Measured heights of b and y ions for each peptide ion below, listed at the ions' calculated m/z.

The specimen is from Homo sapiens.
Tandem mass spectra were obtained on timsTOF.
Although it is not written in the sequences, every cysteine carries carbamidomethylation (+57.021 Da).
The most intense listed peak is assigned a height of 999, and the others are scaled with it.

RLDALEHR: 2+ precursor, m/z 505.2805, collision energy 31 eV
[312.178, 630] y_2
[385.219, 315] b_3
[456.257, 224] b_4
[554.305, 224] y_4
[569.341, 265] b_5
[625.342, 274] y_5
[698.383, 370] b_6
[740.369, 999] y_6
[835.442, 187] b_7
[853.453, 502] y_7

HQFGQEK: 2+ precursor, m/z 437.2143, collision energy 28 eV
[276.155, 525] y_2
[404.214, 157] y_3
[413.193, 193] b_3
[461.235, 262] y_4
[470.215, 267] b_4
[598.273, 553] b_5
[608.304, 414] y_5
[727.316, 134] b_6
[736.362, 999] y_6

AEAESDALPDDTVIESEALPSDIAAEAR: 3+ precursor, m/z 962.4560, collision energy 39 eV
[272.124, 294] b_3
[401.167, 397] b_4
[446.236, 764] y_4
[465.238, 779] y_9++
[603.226, 463] b_6
[630.357, 646] y_6
[674.263, 602] b_7
[787.347, 999] b_8
[832.416, 330] y_8
[929.469, 735] y_9
[1042.553, 433] y_10
[1050.011, 485] y_20++
[1113.590, 441] y_11
[1114.453, 441] b_11
[1199.585, 448] y_23++
[1329.664, 81] y_13
[1427.654, 375] b_14
[1458.707, 191] y_14

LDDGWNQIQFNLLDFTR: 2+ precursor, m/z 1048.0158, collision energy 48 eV
[276.167, 441] y_2
[401.167, 350] b_4
[423.235, 566] y_3
[538.262, 633] y_4
[587.246, 466] b_5
[651.346, 999] y_5
[701.289, 533] b_6
[764.430, 408] y_6
[829.348, 316] b_7
[878.473, 425] y_7
[942.432, 416] b_8
[1025.542, 566] y_8
[1070.490, 566] b_9
[1153.600, 266] y_9
[1217.559, 316] b_10
[1266.684, 433] y_10

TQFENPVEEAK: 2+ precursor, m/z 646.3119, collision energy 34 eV
[377.182, 759] b_3
[476.235, 778] y_4
[506.225, 864] b_4
[575.304, 192] y_5
[672.356, 759] y_6
[786.399, 509] y_7
[816.389, 596] b_7
[915.442, 663] y_8
[945.431, 528] b_8
[1062.510, 999] y_9

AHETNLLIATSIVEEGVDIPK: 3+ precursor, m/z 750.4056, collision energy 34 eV
[446.748, 999] b_8++
[553.237, 432] b_5
[628.366, 194] y_6
[666.321, 358] b_6
[757.409, 679] y_7
[779.405, 179] b_7
[886.452, 343] y_8
[963.526, 559] b_9
[985.520, 149] y_9

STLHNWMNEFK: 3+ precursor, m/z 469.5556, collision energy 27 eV
[294.181, 871] y_2
[423.224, 833] y_3
[439.230, 435] b_4
[537.267, 973] y_4
[553.248, 730] y_8++
[553.273, 973] b_5
[609.790, 999] y_9++
[668.307, 371] y_5
[739.352, 768] b_6
[854.387, 154] y_6
[968.429, 640] y_7

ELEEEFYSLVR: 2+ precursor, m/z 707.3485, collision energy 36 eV
[243.134, 932] b_2
[274.187, 571] y_2
[372.177, 590] b_3
[387.271, 647] y_3
[474.303, 609] y_4
[630.262, 599] b_5
[637.367, 999] y_5
[784.435, 894] y_6
[913.478, 447] y_7
[1042.520, 285] y_8
[1171.563, 333] y_9

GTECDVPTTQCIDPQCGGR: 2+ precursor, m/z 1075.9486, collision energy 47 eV
[662.245, 384] b_6
[674.304, 398] y_6
[759.298, 391] b_7
[789.331, 196] y_7
[961.393, 999] b_9
[1089.452, 349] b_10
[1489.652, 349] y_13

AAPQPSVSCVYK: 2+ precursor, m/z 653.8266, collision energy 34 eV
[368.193, 38] b_4
[409.245, 71] y_3
[465.246, 390] b_5
[569.275, 267] y_4
[656.307, 165] y_5
[738.378, 274] b_8
[755.376, 233] y_6
[842.408, 161] y_7
[939.460, 999] y_8
[1164.572, 105] y_10

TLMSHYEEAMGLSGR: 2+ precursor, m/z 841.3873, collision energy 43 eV
[346.180, 697] b_3
[432.257, 779] y_4
[433.212, 709] b_4
[489.278, 999] y_5
[570.270, 639] b_5
[620.318, 662] y_6
[691.356, 999] y_7
[733.334, 790] b_6
[820.398, 128] y_8
[862.376, 720] b_7
[949.441, 256] y_9
[991.419, 407] b_8
[1062.456, 116] b_9
[1112.504, 279] y_10
[1249.563, 604] y_11
[1336.595, 720] y_12
[1363.602, 511] b_12

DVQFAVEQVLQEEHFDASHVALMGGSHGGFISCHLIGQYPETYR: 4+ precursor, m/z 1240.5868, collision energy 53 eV
[343.161, 810] b_3
[439.230, 371] y_3
[490.230, 560] b_4
[561.267, 401] b_5
[665.325, 999] y_5
[828.389, 333] y_6
[1013.469, 371] y_8
[1155.045, 659] b_20++
[1326.128, 447] y_24++